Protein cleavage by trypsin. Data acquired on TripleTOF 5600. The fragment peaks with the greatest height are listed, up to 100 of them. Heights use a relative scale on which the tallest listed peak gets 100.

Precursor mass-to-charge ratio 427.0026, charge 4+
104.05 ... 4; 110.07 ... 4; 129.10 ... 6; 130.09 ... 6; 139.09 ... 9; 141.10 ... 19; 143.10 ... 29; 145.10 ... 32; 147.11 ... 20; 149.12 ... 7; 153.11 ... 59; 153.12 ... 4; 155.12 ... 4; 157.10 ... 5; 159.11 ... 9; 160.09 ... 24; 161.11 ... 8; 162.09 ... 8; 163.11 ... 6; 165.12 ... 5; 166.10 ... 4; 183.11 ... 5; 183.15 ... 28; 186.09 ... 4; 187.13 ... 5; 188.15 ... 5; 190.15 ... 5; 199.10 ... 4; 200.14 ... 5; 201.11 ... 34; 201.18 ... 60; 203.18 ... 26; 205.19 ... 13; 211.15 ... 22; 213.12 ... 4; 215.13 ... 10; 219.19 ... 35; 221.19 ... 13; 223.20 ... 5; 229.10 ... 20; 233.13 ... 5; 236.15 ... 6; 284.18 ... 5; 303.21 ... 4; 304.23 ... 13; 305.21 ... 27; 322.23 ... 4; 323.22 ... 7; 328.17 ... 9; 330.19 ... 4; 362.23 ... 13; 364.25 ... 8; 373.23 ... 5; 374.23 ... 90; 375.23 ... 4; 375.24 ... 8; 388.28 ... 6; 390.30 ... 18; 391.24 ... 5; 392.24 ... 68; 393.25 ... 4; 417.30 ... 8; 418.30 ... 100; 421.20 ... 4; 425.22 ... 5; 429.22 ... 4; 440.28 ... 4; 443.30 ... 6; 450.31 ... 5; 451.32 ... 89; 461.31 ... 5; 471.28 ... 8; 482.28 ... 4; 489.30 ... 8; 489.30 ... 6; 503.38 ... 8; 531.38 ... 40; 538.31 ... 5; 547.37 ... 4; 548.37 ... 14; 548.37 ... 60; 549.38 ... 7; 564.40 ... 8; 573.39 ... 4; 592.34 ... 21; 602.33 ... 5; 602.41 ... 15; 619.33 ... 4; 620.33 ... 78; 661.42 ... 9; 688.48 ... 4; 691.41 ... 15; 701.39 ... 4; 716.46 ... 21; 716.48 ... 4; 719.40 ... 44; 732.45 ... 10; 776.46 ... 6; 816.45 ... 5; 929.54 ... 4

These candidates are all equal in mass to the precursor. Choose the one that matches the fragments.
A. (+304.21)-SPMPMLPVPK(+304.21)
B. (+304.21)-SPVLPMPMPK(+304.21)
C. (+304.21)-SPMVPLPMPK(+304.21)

Chosen: C ((+304.21)-SPMVPLPMPK(+304.21)). Match counts for b and y ions: 5 for A, 6 for B and 9 for C.

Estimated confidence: 99%
Fragment matches: {"y1": 451.32, "b3": 620.33, "b1": 392.24, "y2": 548.37, "b4": 719.40, "a3": 592.34, "a4": 691.41, "b2-H2O": 471.28, "a1": 364.25, "y4": 776.46, "b2": 489.30, "b3-H2O": 602.33, "b5": 816.45, "imm(M)": 104.05, "b4-H2O": 701.39, "b6": 929.54}